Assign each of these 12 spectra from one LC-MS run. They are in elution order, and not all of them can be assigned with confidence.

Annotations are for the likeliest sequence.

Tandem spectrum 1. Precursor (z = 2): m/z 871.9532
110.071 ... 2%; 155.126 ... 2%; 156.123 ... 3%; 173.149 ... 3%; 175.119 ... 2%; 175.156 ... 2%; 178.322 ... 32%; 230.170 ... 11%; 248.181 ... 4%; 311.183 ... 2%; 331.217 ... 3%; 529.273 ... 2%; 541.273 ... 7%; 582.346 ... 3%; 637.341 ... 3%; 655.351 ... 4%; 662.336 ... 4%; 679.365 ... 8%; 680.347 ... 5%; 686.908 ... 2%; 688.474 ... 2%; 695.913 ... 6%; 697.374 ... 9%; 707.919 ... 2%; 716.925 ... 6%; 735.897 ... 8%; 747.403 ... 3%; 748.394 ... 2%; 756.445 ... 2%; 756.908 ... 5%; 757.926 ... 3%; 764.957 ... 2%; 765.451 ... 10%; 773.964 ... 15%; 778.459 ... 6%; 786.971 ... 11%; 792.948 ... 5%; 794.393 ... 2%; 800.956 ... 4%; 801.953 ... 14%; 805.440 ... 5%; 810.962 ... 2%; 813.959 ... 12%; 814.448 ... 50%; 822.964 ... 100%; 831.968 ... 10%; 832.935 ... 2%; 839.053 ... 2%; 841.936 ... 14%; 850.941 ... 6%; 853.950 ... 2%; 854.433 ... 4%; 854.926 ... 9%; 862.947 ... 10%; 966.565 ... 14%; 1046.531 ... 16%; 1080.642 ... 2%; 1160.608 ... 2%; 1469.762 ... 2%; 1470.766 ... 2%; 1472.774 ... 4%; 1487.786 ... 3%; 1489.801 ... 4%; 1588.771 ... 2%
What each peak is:
y5 541.273
y6 +R 697.374
b1 +(tmt)-T 331.217
b2 +K(tmt) 688.474
b4 +Y(ph)D 1046.531
b8^2+ 756.908
b9^2+ +P 805.440
y6-H2O 679.365
y6-NH3 680.347
y7-H2O 794.393
b8-NH3^2+ 748.394
precursor-H3PO4^2+ 822.964
precursor-H2O^2+ 862.947
internal RPG 311.183
whole tag 230.170
Best candidate: (tmt)-TK(tmt)Y(ph)DRPGRPD
Conf.: 0.95
Next best: (tmt)-T(ph)K(tmt)YDRPGRPD, 0.05
Precursor error: +0.0 ppm | Order not shown by the fragments: Y3-D4, P6-R8

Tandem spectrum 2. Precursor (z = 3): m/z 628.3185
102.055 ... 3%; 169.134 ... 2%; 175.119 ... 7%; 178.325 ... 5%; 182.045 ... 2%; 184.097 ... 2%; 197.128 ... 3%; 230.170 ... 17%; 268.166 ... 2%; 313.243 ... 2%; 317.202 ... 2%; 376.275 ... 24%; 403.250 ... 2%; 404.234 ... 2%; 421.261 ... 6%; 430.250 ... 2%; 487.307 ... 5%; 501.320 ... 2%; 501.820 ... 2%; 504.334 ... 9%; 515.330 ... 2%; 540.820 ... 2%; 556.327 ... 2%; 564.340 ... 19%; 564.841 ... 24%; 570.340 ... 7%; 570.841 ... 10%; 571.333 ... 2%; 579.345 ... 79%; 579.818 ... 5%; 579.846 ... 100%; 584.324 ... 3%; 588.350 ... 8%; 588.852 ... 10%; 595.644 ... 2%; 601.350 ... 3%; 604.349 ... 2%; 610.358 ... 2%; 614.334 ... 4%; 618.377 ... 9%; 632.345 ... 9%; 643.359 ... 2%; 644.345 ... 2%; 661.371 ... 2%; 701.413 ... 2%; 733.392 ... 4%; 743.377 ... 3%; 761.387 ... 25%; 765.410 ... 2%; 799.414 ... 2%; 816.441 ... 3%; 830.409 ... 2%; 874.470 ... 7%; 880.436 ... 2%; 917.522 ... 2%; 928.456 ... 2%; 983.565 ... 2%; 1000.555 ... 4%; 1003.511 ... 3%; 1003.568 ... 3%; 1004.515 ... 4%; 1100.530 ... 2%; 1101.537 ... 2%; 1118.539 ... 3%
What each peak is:
y1 +K(tmt) 376.275
y2 +Q 504.334
y3 +N 618.377
y4 +M(ox) 765.410
y5 +D 880.436
b1 +(tmt)-S 317.202
b2 +S 404.234
b3 +K(succ) 632.345
b4 +E 761.387
b5 +L 874.470
b6 +E 1003.511
b7 +D 1118.539
y2-NH3 487.307
y3-NH3 601.350
y4-CH4SO 701.413
y5-CH4SO 816.441
b3-H2O 614.334
b4-H2O 743.377
b7-H2O 1100.530
a3 604.349
a4 733.392
imm(E) 102.055
whole tag 230.170
b6 iso1 1004.515
b7-H2O iso1 1101.537
Best candidate: (tmt)-SSK(succ)ELEDM(ox)NQK(tmt)
Conf.: 0.90
Precursor error: -3.1 ppm | Order not shown by the fragments: none

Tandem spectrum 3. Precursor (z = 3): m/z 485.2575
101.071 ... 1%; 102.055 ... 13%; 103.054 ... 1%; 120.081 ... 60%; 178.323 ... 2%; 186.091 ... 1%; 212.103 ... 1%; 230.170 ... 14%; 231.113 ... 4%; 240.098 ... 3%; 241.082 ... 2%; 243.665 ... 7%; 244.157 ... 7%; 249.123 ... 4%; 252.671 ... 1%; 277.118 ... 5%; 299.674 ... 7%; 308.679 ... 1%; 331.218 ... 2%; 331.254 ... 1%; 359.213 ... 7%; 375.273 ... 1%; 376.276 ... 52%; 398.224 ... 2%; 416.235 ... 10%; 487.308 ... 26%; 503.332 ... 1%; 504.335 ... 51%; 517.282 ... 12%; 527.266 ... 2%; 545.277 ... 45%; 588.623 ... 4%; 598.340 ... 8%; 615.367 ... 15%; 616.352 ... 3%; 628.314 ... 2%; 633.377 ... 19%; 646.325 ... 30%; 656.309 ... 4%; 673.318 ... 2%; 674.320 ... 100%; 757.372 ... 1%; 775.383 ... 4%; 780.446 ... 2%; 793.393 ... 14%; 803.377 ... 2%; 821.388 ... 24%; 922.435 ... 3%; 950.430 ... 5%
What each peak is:
y1 +K(tmt) 376.276
y2 +Q 504.335
y2^2+ 252.671
y3 +E 633.377
y4 +F 780.446
b1 +(tmt)-Q(deam) 359.213
b2 +G 416.235
b3 +E 545.277
b4 +E 674.320
b5 +F 821.388
b6 +E 950.430
y2-NH3 487.308
y2-NH3^2+ 244.157
y3-H2O 615.367
y3-NH3 616.352
y3-NH3^2+ 308.679
b2-H2O 398.224
b3-H2O 527.266
b4-H2O 656.309
b5-H2O 803.377
a1 331.218
a3 517.282
a4 646.325
a5 793.393
a6 922.435
internal EF-CO 249.123
internal EF 277.118
imm(Q) 101.071
imm(E) 102.055
imm(F) 120.081
whole tag 230.170
Best candidate: (tmt)-Q(deam)GEEFEQK(tmt)
Conf.: 0.99
Precursor error: +0.3 ppm | Order not shown by the fragments: none

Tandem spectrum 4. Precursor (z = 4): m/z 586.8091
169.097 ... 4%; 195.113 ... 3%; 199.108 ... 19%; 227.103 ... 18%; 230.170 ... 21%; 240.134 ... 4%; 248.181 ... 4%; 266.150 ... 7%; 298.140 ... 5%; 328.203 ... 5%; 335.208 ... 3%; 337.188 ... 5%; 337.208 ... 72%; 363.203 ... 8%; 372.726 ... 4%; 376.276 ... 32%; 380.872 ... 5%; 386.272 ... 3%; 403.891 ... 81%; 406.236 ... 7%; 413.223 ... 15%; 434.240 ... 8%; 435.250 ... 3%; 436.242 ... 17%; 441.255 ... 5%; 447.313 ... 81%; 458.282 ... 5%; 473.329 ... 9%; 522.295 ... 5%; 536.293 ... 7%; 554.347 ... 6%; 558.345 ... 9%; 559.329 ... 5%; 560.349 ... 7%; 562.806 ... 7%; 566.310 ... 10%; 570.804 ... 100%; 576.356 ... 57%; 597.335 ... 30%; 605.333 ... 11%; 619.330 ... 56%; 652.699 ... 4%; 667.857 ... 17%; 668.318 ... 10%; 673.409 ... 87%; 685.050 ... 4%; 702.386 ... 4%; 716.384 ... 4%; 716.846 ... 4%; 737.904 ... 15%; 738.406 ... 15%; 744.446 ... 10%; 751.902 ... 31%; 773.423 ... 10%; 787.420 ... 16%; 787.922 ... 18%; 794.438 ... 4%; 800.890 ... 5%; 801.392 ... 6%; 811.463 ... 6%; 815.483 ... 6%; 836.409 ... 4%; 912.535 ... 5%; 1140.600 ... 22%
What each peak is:
y1 +K(tmt) 376.276
y2 +A 447.313
y3 +E 576.356
y4 +P 673.409
y4^2+ 337.208
y5 +A 744.446
y5^2+ 372.726
y6 +A 815.483
y7 +P 912.535
b1 +(tmt)-R 386.272
b6 811.463
b6^2+ 406.236
b8^2+ +PY 536.293
b10^2+ +S(ph)P 668.318
b11^2+ +P 716.846
b13^2+ +PA 800.890
b14^2+ +A 836.409
y3-H2O 558.345
y3-NH3 559.329
y4-H2O^2+ 328.203
b6-NH3 794.438
b9-H3PO4 1140.600
b9-H3PO4^2+ 570.804
b10-H3PO4^2+ 619.330
b11-H3PO4^2+ 667.857
b12-H3PO4^2+ 716.384
b13-H3PO4^2+ 751.902
b14-H3PO4^2+ 787.420
internal PA 169.097
internal PP 195.113
internal PE-CO 199.108
internal PE 227.103
internal PAA 240.134
internal PPA 266.150
internal APE 298.140
internal PPAA 337.188
internal PPPA 363.203
internal PPPAA 434.240
whole tag 230.170
b14-H3PO4^2+ iso1 787.922
b13^2+ iso1 801.392
Best candidate: (tmt)-RSPGPSPYS(ph)PPPAAPEAK(tmt)
Conf.: 0.99
Precursor error: +1.8 ppm | Order not shown by the fragments: S2-S6, P7-Y8, S9-P10

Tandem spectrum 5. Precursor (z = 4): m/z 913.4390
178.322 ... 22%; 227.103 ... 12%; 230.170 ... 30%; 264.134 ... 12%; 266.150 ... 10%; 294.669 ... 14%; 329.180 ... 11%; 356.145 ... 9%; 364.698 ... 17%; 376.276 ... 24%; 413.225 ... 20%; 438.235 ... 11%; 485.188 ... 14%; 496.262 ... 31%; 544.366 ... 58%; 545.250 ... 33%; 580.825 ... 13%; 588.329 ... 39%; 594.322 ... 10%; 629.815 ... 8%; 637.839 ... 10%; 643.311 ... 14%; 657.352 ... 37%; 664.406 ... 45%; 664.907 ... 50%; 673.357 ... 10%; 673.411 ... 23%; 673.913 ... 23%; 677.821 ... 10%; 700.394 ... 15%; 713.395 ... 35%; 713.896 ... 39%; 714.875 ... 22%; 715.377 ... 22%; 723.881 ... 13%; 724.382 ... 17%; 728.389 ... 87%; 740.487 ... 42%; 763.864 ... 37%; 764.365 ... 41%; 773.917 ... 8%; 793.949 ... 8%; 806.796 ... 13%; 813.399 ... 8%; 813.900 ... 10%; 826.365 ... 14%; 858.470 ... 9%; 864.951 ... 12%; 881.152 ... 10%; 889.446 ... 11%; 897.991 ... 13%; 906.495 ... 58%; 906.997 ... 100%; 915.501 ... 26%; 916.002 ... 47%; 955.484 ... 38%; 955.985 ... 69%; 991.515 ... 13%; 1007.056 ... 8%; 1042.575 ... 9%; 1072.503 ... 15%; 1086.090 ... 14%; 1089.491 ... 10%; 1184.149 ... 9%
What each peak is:
y1 +K(tmt) 376.276
y3 +PA 544.366
y5 +PV 740.487
y8^2+ +PRS(ph) 580.825
y11^2+ +PPA 713.395
y15^2+ 955.484
b3 +(tmt)-RSD 588.329
b3^2+ 294.669
b5 +S(ph)A 826.365
y11-H3PO4^2+ 664.406
y15-H3PO4^2+ 906.495
b4-H3PO4 657.352
b4-H3PO4^2+ 329.180
b5-H3PO4 728.389
b5-H3PO4^2+ 364.698
b6-H3PO4^2+ 413.225
b8-H3PO4 1089.491
b8-H3PO4^2+ 545.250
b10-H3PO4^2+ 643.311
internal APP 266.150
internal PEE 356.145
internal PEEE 485.188
whole tag 230.170
y11-H3PO4^2+ iso1 664.907
y11^2+ iso1 713.896
y15-H3PO4^2+ iso1 906.997
y15^2+ iso1 955.985
Best candidate: (tmt)-RSDS(ph)APPS(ph)PVSATVPEEEPPAPRS(ph)PVPAK(tmt)
Conf.: 0.85
Next best: something unlisted, 0.15
Precursor error: +0.9 ppm | Order not shown by the fragments: R1-D3, S4-A5, P6-V14, P15-E18, P19-A21, P22-S24, P25-V26, P27-A28

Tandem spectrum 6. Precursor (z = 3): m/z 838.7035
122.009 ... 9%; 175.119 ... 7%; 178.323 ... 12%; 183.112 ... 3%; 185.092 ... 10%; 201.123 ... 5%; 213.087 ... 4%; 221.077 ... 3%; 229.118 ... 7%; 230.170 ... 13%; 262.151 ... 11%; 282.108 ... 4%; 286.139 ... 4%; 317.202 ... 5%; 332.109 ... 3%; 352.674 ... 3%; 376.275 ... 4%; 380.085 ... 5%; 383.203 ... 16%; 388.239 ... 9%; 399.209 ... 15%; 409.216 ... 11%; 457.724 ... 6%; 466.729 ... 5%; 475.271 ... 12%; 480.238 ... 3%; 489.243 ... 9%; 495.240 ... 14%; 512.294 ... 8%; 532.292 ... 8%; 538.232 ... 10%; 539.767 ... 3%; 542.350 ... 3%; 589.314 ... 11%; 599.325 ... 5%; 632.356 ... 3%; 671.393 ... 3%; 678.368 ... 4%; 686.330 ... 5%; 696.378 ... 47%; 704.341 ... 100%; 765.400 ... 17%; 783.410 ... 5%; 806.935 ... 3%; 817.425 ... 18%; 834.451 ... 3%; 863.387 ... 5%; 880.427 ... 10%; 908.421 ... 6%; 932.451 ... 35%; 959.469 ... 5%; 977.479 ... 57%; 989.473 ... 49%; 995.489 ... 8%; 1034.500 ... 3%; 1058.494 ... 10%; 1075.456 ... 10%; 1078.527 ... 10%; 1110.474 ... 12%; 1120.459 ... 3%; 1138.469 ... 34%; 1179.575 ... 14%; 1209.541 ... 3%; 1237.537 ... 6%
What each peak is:
y1 +R 175.119
y2 +S 262.151
y3 +H 399.209
y4 +L 512.294
y5 +S 599.325
y6 +P 696.378
y7 +S 783.410
b1 +(tmt)-S 317.202
b2 +A 388.239
b3 +S 475.271
b4 +G 532.292
b5 +G 589.314
b6 +D 704.341
b7 +L 817.425
b8 +N(deam) 932.451
b9 +G 989.473
b10 +C(mmts) 1138.469
b11 +V 1237.537
y6-H2O 678.368
y7-H2O 765.400
y7-H2O^2+ 383.203
y8-NH3 880.427
y9-NH3 977.479
y9-NH3^2+ 489.243
y10-NH3 1078.527
y10-NH3^2+ 539.767
b6-H2O 686.330
b10-H2O 1120.459
a10 1110.474
a11 1209.541
internal SL-H2O 183.112
internal SP 185.092
internal SL 201.123
internal DL 229.118
internal GDL 286.139
whole tag 230.170
Best candidate: (tmt)-SASGGDLN(deam)GC(mmts)VT(ph)TPNSPSLHSR via the M+1 peak
Conf.: 0.90
Order not shown by the fragments: T12-N15

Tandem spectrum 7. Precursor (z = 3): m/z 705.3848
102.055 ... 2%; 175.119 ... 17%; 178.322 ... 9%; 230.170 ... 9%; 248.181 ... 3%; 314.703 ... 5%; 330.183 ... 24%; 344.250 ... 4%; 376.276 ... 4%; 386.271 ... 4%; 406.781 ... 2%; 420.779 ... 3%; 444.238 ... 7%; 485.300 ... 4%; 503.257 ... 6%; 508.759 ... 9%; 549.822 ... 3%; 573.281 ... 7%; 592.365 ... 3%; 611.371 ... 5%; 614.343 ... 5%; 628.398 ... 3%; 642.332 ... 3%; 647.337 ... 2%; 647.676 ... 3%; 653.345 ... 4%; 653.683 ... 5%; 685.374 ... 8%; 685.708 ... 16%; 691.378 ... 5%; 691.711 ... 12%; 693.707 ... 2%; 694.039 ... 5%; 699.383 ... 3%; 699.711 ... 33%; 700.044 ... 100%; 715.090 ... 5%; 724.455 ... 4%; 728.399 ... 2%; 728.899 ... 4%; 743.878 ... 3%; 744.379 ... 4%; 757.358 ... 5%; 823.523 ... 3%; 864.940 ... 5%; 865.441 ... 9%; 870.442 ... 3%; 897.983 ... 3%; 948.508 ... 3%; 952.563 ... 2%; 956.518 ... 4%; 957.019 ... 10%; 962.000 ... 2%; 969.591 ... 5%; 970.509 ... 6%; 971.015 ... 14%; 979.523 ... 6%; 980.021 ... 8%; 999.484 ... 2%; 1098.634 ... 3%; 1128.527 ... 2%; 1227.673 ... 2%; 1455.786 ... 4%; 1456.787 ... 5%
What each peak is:
y1 +R 175.119
y4 +AQE 503.257
y5^2+ +R 330.183
y7^2+ +LD 444.238
y8^2+ +E 508.759
y9^2+ +E 573.281
y12^2+ +LVE 743.878
y14^2+ +IQ(deam) 864.940
b1 +(tmt)-R 386.271
b3 +IQ(deam) 628.398
b3^2+ 314.703
b5^2+ +LV 420.779
b6 +E 969.591
b6^2+ 485.300
b7 +E 1098.634
b7^2+ 549.822
b8 +E 1227.673
b8^2+ 614.343
b10 +LD 1455.786
b10^2+ 728.399
b14^2+ 970.509
y5-NH3 642.332
y6-NH3 757.358
y7-NH3 870.442
y8-NH3 999.484
y9-NH3 1128.527
b3-NH3 611.371
b4-NH3 724.455
b5-NH3 823.523
b6-NH3 952.563
b14-NH3^2+ 962.000
precursor-H2O^3+ 699.383
precursor-NH3^3+ 699.711
imm(E) 102.055
whole tag 230.170
y12^2+ iso1 744.379
y14^2+ iso1 865.441
b14^2+ iso1 971.015
b10 iso1 1456.787
Best candidate: (tmt)-RIQ(deam)LVEEELDRAQER
Conf.: 0.95
Precursor error: -0.2 ppm | Order not shown by the fragments: I2-Q3, L4-V5, L9-D10, A12-E14

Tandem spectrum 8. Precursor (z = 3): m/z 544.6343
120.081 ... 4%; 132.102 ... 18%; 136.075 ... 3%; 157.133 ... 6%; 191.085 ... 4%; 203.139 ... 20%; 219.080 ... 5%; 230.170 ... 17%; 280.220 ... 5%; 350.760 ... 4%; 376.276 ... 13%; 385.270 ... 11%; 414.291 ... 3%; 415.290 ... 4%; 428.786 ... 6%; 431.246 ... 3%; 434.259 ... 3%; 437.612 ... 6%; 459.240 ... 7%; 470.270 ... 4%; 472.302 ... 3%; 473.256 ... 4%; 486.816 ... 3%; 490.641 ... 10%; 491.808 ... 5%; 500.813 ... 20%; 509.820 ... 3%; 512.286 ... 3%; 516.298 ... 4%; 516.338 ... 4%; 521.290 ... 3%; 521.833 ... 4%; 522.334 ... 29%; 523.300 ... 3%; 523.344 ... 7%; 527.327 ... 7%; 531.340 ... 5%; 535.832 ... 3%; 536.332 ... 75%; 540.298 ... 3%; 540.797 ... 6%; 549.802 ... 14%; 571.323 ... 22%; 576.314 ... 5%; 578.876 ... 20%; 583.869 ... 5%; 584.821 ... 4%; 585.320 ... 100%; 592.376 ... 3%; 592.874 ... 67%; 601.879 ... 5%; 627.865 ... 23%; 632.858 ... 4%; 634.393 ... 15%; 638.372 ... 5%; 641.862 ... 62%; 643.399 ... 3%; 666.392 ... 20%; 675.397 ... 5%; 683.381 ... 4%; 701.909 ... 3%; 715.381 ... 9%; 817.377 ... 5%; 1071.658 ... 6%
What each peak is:
y1 +L 132.102
y2 +A 203.139
b2^2+ +(tmt)-K(tmt)I 350.760
b3^2+ +S(ph) 434.259
b5^2+ +SS 521.290
b6^2+ +G 549.802
b7^2+ +A 585.320
b8^2+ +L 641.862
b9^2+ +M(ox) 715.381
b3-H3PO4^2+ 385.270
b4-H3PO4^2+ 428.786
b5-H3PO4^2+ 472.302
b5-H2O^2+ 512.286
b6-H3PO4^2+ 500.813
b6-H2O^2+ 540.797
b7-H3PO4 1071.658
b7-H3PO4^2+ 536.332
b7-H2O^2+ 576.314
b8-H3PO4^2+ 592.874
b8-H2O^2+ 632.858
b9-H3PO4^2+ 666.392
b10-H3PO4^2+ 701.909
precursor-CH4SO^3+ 523.300
internal M(ox)A-CO 191.085
internal M(ox)A 219.080
whole tag 230.170
Best candidate: (tmt)-K(tmt)IS(ph)SSGALM(ox)AL
Conf.: 0.95
Precursor error: +2.4 ppm | Order not shown by the fragments: K1-I2

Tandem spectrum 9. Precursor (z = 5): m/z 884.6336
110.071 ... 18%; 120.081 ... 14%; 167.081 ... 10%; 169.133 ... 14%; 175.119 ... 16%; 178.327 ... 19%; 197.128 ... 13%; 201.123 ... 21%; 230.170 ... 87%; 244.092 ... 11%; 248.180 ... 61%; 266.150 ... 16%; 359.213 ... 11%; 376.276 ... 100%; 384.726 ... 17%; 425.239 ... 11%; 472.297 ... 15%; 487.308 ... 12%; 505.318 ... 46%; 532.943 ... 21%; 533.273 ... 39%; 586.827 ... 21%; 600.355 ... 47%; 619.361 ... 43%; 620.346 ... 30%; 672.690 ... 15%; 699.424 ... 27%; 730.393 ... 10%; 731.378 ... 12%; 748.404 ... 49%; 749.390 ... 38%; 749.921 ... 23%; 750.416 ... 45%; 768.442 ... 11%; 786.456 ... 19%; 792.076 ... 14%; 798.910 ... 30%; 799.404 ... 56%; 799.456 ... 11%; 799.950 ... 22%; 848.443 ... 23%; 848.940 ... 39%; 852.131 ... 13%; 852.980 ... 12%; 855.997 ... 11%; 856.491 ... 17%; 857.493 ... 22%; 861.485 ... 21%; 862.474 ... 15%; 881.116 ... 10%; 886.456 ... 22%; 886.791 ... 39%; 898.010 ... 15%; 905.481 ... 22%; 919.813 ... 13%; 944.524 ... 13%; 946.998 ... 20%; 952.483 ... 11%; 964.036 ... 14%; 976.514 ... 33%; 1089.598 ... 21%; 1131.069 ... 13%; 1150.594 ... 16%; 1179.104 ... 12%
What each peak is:
y1 +K(tmt) 376.276
y2 +E 505.318
y3 +N 619.361
y4 +E 748.404
y5 +I 861.485
y6 +N(deam) 976.514
y7 +L 1089.598
b9^2+ 798.910
b9^3+ 532.943
b10^2+ +V 848.443
y2-H2O 487.308
y4-H2O 730.393
y4-NH3 731.378
y14-NH3^2+ 886.456
b9-H3PO4^2+ 749.921
b10-H3PO4^2+ 799.456
b11-H3PO4^2+ 855.997
internal PVLN(deam) 425.239
whole tag 230.170
b9^3+ iso1 533.273
b10^2+ iso1 848.940
b11-H3PO4^2+ iso1 856.491
Best candidate: (tmt)-K(tmt)RNS(ph)LESQDVLT(ph)NQEDGPSISESPVLN(deam)IENEK(tmt) via the M+1 peak
Conf.: 0.70
Next best: (tmt)-K(tmt)RNS(ph)LESQDVLT(ph)NQEDGPSISESPVLNIEN(deam)EK(tmt) via the M+1 peak, 0.15; something unlisted, 0.15

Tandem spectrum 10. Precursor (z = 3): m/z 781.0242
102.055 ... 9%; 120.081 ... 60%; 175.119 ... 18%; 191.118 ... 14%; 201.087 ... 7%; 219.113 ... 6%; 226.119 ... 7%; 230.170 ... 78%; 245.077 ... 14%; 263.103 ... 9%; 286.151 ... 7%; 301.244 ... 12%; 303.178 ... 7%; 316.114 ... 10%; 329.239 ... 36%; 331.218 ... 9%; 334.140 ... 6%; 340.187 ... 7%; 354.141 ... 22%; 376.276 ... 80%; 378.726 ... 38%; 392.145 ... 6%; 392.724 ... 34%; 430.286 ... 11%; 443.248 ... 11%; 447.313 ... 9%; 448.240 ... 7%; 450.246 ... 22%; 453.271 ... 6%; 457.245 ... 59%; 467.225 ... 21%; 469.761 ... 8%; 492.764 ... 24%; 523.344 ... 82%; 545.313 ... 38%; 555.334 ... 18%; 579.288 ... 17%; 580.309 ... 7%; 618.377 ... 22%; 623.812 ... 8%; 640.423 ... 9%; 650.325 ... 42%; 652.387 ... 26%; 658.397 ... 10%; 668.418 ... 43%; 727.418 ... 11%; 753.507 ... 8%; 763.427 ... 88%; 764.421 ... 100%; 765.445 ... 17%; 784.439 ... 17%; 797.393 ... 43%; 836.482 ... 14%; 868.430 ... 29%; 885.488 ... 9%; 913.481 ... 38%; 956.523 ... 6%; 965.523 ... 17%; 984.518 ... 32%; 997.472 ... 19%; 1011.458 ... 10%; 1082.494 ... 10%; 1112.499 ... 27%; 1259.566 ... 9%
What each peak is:
y1 +R 175.119
y2 +Q 303.178
y3 +F 450.246
y4 +E 579.288
y5 +A 650.325
y6 +F 797.393
y7 +A 868.430
y8 +E 997.472
y9 +D 1112.499
y10 +F 1259.566
b1 +(tmt)-T 331.218
b2 +V 430.286
b3 +D 545.313
b4 +L 658.397
b7 +S(ph)GQ(deam) 1011.458
b8 +A 1082.494
y2-NH3 286.151
b5-H3PO4 727.418
b6-H3PO4 784.439
b7-H3PO4 913.481
b8-H3PO4 984.518
internal DEA 316.114
internal AFD 334.140
internal FDE 392.145
imm(E) 102.055
imm(F) 120.081
whole tag 230.170
Best candidate: (tmt)-TVDLS(ph)GQ(deam)AFDEAFAEFQR
Conf.: 0.90
Precursor error: -0.3 ppm | Order not shown by the fragments: S5-Q7

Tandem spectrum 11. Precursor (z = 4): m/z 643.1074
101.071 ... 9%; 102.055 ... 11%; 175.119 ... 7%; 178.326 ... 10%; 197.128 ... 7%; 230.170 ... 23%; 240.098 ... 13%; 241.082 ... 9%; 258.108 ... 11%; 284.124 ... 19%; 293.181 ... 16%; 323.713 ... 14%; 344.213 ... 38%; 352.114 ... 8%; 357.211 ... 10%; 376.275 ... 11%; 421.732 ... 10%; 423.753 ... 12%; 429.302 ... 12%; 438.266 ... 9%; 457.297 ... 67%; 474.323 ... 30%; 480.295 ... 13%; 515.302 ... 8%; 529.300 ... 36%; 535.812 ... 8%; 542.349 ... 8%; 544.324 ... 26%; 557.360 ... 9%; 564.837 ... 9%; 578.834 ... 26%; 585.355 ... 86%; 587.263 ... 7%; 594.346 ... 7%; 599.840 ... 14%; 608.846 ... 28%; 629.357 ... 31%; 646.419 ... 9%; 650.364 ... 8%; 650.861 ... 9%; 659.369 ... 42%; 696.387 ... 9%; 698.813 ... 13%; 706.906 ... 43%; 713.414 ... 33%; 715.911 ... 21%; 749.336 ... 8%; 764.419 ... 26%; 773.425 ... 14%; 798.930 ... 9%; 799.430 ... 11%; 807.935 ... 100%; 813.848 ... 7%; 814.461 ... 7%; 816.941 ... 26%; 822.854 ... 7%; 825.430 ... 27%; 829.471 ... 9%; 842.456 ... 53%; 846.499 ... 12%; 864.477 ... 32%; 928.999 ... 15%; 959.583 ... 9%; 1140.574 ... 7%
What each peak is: none
Best candidate: not identified

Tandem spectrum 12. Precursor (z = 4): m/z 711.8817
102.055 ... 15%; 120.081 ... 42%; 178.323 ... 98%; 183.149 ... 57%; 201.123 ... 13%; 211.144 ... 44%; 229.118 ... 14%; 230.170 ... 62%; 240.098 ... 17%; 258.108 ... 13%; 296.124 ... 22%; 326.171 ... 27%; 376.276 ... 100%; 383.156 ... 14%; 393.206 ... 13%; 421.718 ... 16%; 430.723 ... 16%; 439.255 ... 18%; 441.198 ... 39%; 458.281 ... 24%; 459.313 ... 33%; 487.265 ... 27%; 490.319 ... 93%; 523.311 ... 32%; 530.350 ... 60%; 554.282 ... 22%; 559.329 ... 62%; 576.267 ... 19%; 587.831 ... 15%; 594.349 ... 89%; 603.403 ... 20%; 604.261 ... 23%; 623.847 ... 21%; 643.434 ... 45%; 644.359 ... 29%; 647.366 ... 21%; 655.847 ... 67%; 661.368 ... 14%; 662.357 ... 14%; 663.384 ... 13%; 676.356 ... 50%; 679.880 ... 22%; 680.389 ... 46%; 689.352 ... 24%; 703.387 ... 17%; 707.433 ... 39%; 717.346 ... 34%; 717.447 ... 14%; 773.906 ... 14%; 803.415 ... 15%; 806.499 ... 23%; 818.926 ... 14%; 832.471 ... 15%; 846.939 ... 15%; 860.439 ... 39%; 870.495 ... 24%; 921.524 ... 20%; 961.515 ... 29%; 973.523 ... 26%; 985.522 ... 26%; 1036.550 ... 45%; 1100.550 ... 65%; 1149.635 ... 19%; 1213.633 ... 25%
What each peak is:
y1 +K(tmt) 376.276
y2 +N 490.319
y3 +I 603.403
y4 +N 717.447
y5 +D 832.471
y6 +E 961.515
b1 +(tmt)-K(succ) 458.281
b2 +T 559.329
b4 +PM(ox) 803.415
b5 +G 860.439
b5^2+ 430.723
b6 +I 973.523
b6^2+ 487.265
b4-H2O^2+ 393.206
b5-H2O^2+ 421.718
imm(E) 102.055
whole tag 230.170
Best candidate: (tmt)-K(succ)TPM(ox)GIILDALEQQEDNINK(tmt)
Conf.: 0.85
Next best: something unlisted, 0.15
Precursor error: -0.5 ppm | Order not shown by the fragments: P3-M4, I7-Q14

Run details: The sample material stems from Mus musculus. Sample conditions: strain: C57BL/6J; material: quadriceps muscle; extract: TiO2 phosphopeptide enrichment (acetyl-lysine flow-through); sex: male; mixed groups: young, aged, aged + Corylin, pooled reference. Proteolysis: trypsin. Data were collected on Orbitrap Fusion Lumos.